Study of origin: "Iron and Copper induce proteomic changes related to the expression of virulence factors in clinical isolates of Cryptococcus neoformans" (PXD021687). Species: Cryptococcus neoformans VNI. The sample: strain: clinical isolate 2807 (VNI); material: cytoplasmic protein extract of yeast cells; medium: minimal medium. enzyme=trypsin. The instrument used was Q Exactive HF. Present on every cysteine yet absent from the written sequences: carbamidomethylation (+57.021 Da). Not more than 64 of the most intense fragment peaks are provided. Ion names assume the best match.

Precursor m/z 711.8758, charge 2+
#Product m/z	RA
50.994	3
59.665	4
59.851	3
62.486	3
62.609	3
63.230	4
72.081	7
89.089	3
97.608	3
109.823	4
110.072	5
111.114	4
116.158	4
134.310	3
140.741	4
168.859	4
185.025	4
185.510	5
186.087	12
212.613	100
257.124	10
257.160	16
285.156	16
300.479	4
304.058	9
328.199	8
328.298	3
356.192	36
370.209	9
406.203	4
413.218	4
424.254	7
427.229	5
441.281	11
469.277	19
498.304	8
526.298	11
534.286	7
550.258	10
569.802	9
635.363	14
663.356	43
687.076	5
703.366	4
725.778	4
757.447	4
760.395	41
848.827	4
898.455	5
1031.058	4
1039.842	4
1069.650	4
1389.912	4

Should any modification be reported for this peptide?
No modifications to list.

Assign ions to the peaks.
* 72.081 = imm V
* 110.072 = imm H
* 186.087 = b3
* 257.160 = a4
* 285.156 = b4
* 328.199 = a5
* 356.192 = b5
* 406.203 = y4
* 441.281 = a6
* 469.277 = b6
* 498.304 = a7
* 526.298 = b7
* 534.286 = y11++
* 550.258 = y6
* 569.802 = y12++
* 635.363 = a8
* 663.356 = b8
* 703.366 = p-NH3++
* 760.395 = y8

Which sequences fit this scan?
* GGAVALGHPIGSSGSR | near certain, 99%

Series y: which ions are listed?
y4, y6, y8, y11 and y12.

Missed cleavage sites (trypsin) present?
No, none.